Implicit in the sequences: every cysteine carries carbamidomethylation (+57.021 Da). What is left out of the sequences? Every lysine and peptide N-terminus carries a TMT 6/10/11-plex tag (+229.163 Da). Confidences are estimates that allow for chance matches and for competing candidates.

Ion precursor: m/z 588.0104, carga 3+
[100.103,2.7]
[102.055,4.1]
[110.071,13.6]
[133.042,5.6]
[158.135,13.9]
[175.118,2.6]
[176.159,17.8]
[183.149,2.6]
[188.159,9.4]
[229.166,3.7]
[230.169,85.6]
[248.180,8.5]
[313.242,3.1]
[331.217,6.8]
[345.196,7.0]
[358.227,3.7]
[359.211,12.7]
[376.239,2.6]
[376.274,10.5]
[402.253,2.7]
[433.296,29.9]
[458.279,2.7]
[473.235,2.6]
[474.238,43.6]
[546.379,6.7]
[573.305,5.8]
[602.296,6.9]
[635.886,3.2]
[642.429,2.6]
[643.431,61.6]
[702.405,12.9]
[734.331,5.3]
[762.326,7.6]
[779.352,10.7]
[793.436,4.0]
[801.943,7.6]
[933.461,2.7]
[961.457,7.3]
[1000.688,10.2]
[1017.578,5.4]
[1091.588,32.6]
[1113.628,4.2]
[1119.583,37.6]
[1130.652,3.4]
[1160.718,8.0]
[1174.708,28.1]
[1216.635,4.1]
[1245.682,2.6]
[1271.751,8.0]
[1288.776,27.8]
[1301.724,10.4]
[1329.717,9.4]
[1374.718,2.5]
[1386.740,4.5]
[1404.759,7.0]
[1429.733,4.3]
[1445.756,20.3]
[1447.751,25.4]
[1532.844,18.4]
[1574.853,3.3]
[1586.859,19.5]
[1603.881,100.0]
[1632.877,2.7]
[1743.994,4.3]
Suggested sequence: EDQCKPIGK (confidence 99%)
PTMs: only the fixed ones
Formula: C68[13C]12H135N16[15N]3O22S
Calculated mass: 1761.0063 Da
Bond coverage: 8 of 8
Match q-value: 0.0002
From protein: VWFC domain-containing protein (NEMVEDRAFT_v1g244261, A7SC95)
Residues: 477-485
Species: Nematostella vectensis
Peak identities: 230.169 [whole tag]; 643.431 [y4]; 474.238 [b2]; 1119.583 [b5]; 1091.588 [a5]; 433.296 [y2]; 1288.776 [y7]; 702.405 [y8++]; 359.211 [b1]; 376.274 [y1]; 1301.724 [a7]; 1000.688 [y5]; 1329.717 [b7]; 1160.718 [y6]; 1271.751 [y7-NH3]; 762.326 [b4]; 602.296 [b3]; 331.217 [a1]; 546.379 [y3]; 133.042 [Imm-C(cam)]; 734.331 [a4]; 1386.740 [b8]; 102.055 [Imm-E]; 1216.635 [b6]

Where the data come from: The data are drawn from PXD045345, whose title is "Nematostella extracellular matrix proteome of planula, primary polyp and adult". Species: Nematostella vectensis. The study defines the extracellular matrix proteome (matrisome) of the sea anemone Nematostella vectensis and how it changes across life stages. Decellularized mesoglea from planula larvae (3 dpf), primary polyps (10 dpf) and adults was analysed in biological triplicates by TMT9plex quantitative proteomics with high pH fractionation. The sample: material: decellularized mesoglea (extracellular matrix). The peptides result from digestion with trypsin. Spectra from Q Exactive.